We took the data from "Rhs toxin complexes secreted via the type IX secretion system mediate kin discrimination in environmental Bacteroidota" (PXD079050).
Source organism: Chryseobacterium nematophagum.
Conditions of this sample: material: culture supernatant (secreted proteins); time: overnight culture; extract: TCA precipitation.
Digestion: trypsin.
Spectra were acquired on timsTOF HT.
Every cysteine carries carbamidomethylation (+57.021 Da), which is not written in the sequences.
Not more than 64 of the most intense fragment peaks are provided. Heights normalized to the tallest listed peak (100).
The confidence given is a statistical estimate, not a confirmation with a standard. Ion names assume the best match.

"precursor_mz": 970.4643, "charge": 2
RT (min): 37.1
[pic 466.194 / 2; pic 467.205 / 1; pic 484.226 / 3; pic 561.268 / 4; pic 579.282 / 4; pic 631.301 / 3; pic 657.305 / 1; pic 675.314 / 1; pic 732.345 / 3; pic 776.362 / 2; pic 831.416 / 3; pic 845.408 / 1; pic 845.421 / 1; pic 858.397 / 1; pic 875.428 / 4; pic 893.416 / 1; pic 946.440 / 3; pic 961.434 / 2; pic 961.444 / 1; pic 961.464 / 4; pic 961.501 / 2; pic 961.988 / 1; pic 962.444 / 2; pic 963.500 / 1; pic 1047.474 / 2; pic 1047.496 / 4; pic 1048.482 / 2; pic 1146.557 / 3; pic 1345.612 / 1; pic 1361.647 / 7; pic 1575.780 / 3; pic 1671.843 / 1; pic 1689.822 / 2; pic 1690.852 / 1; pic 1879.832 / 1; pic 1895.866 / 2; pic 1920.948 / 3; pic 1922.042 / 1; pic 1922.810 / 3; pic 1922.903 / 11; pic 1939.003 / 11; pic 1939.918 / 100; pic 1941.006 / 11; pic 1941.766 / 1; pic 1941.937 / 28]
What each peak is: y(4) = 484.226, y(5) = 631.301, y(6) = 732.345, y(7) = 831.416, y(8) = 946.440, y(9) = 1047.496, y(10) = 1146.557, y(12) = 1361.647, y(14) = 1575.780, y(15) = 1689.822, y(15)^2+ = 845.408, b(4) = 466.194, b(5) = 579.282, y(4)-17 = 467.205, b(5)-18 = 561.268, b(6)-18 = 675.314, b(7)-18 = 776.362, b(8)-18 = 875.428, precursor-18^2+ = 961.464, precursor = 1939.918
Best match: SYNTINTVTDVTFHDGR
Match confidence: almost certain
Mods: none; Elemental formula: C83H126N24O30; Precursor mass error: +3.5 ppm; Intensity explained: 63%; Backbone bonds with an ion: 11 of 16; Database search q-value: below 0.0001; From protein: Alpha-amylase (D1632_16095, A0A3M7LA46); Position in protein: 35-51; Species: Chryseobacterium nematophagum; Stretches of unproven order: S1-Y2, N6-T7, H14-R17